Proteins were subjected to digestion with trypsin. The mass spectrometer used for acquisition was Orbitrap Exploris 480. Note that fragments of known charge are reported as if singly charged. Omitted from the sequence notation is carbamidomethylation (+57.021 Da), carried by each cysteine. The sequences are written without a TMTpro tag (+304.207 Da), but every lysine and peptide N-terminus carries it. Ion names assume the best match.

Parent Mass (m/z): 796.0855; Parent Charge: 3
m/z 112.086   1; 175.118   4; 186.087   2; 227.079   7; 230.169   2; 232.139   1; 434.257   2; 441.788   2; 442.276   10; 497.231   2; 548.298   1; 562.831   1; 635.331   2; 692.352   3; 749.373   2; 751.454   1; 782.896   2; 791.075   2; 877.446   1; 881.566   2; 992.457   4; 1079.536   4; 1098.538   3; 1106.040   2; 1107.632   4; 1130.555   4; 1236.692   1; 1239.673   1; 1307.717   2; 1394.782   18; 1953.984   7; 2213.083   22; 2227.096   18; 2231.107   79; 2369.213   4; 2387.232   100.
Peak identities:
175.118: y1
232.139: y2
442.276: y4
881.566: y8
562.831: y11 2+
1394.782: y14
749.373: b5
992.457: b7
751.454: y7-NH3
1107.632: y11-NH3
112.086: imm R-NH3
Proposed sequence: DNSGAQDAAQGGELGLRPIGR
Est. probability: 0.90
Next best: none
Modified residues: only the fixed ones
Formula: C92[13C]7H165N31[15N]2O35
Precursor mass error: +1.1 ppm
Explained intensity: 15%
Bond coverage: 7 of 20
Precursor neutral mass: 2385.235 Da
Stretches of unproven order: D1-A5, Q6-D7, A8-Q10, G11-E13, L14-R17, P18-I19